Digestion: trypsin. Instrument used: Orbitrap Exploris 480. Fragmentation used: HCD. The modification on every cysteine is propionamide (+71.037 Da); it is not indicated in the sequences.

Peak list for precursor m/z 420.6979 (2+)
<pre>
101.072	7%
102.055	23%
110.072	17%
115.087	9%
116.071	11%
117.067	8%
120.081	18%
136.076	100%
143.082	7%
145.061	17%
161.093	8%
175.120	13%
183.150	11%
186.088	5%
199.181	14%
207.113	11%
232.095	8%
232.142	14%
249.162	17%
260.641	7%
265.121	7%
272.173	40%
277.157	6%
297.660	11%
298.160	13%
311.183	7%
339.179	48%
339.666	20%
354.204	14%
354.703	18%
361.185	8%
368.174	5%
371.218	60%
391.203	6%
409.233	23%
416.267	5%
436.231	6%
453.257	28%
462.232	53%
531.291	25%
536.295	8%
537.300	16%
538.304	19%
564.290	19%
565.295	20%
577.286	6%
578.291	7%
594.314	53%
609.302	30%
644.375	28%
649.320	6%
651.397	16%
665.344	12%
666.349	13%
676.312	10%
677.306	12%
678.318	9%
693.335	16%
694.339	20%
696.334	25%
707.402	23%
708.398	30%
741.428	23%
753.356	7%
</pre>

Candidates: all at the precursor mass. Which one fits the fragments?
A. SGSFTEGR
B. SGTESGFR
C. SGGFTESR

Select A (SGSFTEGR). Matched fragment ions of the b and y series: 9 for A, 4 for B and 4 for C.

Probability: 99%
Ion assignments: y1 175.120, y2 232.142, y3 361.185, y4 462.232, y5 609.302, y6 696.334, y7 753.356, b2 145.061, b3 232.095, y6-H2O 678.318, y6-H2O++ 339.666, y7-H2O++ 368.174, a2 117.067, Imm-E 102.055, Imm-F 120.081